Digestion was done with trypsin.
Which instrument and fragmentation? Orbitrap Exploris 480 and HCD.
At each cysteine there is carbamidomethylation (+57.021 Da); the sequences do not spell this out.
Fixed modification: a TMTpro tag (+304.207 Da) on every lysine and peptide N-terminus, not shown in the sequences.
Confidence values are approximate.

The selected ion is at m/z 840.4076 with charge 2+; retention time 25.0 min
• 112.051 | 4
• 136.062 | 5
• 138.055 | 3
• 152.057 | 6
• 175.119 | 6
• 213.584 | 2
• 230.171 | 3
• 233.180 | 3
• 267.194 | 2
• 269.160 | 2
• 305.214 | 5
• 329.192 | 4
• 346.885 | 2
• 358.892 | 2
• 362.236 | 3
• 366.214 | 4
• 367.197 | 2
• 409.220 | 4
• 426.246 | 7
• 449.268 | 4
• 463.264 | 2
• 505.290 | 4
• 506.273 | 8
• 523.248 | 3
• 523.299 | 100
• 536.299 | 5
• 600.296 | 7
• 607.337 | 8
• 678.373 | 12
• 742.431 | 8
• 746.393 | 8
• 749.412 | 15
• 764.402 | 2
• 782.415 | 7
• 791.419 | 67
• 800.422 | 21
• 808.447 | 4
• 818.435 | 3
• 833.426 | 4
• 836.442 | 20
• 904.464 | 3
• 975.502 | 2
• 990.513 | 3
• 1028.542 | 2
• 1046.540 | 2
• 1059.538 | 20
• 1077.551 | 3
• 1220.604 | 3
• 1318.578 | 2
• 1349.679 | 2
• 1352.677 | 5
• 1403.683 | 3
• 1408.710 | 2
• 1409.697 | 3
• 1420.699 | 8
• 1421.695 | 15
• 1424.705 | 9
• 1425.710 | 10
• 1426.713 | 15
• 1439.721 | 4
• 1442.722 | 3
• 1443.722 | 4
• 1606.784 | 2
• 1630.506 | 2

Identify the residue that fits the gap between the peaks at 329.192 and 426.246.
Difference 97.054, in line with proline (P) (residue mass 97.053).

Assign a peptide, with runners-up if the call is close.
1. GSSAAASPGS(ph)PPPGR [0.99]

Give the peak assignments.
175.119 y1 | 305.214 tag ion | 329.192 y3 | 362.236 b1 | 409.220 y4-17 | 426.246 y4 | 449.268 b2 | 506.273 y5-17 | 523.299 y5 | 536.299 b3 | 607.337 b4 | 678.373 b5 | 746.393 y8-98 | 749.412 b6 | 791.419 precursor-98^2 | 808.447 a7 | 818.435 b7-18 | 833.426 y9-98 | 836.442 b7 | 904.464 y10-98 | 975.502 y11-98 | 990.513 b9 | 1046.540 y12-98 | 1059.538 b10-98 | 1220.604 y14-98 | 1318.578 y14

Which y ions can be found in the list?
y1, y3, y4, y5 and y14.

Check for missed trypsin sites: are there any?
No, none.

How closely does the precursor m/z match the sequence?
Using the theoretical m/z of 840.4073, one obtains an error of +0.4 ppm.